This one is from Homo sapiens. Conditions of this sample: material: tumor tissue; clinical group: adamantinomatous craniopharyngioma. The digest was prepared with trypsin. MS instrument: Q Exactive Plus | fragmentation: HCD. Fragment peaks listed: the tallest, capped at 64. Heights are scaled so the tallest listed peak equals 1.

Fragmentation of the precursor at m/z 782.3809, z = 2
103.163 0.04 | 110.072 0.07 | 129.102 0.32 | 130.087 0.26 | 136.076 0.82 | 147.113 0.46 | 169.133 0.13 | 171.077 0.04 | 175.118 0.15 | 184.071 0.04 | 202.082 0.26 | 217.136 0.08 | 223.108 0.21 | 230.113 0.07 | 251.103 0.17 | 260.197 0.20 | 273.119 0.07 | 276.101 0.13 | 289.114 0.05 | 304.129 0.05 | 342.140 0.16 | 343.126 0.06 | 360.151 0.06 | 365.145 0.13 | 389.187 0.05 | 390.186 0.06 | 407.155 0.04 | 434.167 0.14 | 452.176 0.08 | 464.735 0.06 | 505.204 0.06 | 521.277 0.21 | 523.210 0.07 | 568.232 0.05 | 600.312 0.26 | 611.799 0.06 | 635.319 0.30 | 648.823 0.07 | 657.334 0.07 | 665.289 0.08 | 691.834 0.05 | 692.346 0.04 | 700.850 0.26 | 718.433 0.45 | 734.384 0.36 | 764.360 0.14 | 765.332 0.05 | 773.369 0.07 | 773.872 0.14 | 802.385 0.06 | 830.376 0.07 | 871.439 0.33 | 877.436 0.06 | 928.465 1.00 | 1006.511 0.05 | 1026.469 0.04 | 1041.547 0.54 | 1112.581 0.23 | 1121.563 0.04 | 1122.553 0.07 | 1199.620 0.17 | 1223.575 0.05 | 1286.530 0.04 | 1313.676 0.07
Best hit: YSNSALGHVNC(cam)TIK (high)
Chemical formula: C66H106N20O22S | Mass error: -2.5 ppm | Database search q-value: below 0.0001 | Order not fixed by the main ion series: C11-T12
Peak annotations:
imm(H)	110.072
y1-H2O	129.102
y1-NH3	130.087
imm(Y)	136.076
y1	147.113
int SN-H2O	184.071
int SN	202.082
a2	223.108
b2	251.103
y2	260.197
int NSA	273.119
int SNS	289.114
int SNSA	360.151
b3	365.145
b4-H2O	434.167
b4	452.176
y8++	464.735
b5-H2O	505.204
y4	521.277
b5	523.210
y11++	600.312
y5	635.319
y12-NH3++	648.823
y12++	657.334
y13++	700.850
y6	734.384
parent-H2O++	773.369
parent-NH3++	773.872
a8	802.385
b8	830.376
y7	871.439
y8	928.465
b10-NH3	1026.469
y9	1041.547
y10	1112.581
y11	1199.620